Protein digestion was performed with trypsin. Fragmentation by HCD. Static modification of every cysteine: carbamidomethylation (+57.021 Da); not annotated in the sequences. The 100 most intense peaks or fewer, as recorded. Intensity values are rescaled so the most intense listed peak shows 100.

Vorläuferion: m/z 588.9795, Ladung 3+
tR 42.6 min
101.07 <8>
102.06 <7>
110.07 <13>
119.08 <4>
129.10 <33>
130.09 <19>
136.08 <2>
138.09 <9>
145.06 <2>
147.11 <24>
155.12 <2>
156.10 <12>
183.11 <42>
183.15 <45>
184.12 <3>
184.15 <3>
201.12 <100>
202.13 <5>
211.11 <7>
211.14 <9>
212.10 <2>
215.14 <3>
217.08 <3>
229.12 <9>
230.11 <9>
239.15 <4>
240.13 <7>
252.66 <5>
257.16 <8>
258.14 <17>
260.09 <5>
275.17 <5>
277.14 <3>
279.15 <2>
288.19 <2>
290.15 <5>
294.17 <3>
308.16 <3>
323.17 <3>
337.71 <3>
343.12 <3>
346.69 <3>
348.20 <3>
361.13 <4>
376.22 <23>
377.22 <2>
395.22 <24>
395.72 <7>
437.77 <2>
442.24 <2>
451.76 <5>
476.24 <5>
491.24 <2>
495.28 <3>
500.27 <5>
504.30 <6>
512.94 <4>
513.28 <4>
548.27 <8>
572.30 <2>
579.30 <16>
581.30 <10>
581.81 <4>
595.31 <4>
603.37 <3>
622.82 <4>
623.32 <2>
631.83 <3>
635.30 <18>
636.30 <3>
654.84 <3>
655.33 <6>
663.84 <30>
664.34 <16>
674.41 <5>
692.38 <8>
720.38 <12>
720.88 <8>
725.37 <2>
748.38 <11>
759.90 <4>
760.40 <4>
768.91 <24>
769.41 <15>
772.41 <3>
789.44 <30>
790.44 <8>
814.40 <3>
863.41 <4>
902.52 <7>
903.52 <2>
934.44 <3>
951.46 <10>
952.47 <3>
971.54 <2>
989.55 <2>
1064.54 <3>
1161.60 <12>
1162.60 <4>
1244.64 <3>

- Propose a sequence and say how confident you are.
  EVPIHRVADISGDTQK (0.99)

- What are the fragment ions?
  immonium Q 101.07
a1 102.06
immonium H 110.07
y1-18 129.10
y1-17 130.09
y2^2 138.09
internal SG 145.06
y1 147.11
internal PI-28 183.15
internal PI-28 13C 184.15
a2 201.12
a2 13C 202.13
b2-18 211.11
internal PI 211.14
internal TQ-18 212.10
internal DT 217.08
b2 229.12
internal TQ 230.11
y2-18 257.16
y2-17 258.14
internal SGD 260.09
y2 275.17
internal HR 294.17
b3-18 308.16
internal PIH 348.20
internal SGDT 361.13
y3 376.22
y3 13C 377.22
internal RVAD 442.24
b8^2 451.76
y4 491.24
b9-18^2 500.27
internal PIHR 504.30
y14^3 512.94
y14^3 13C 513.28
y5 548.27
y11^2 595.31
internal PIHRV 603.37
y6 635.30
y6 13C 636.30
y12-18^2 654.84
y12-17^2 655.33
y12^2 663.84
y12^2 13C 664.34
internal PIHRVA 674.41
y13^2 720.38
y13^2 13C 720.88
y7 748.38
y14-18^2 759.90
y14-17^2 760.40
y14^2 768.91
y14^2 13C 769.41
y8 863.41
b8 902.52
b8 13C 903.52
y9 934.44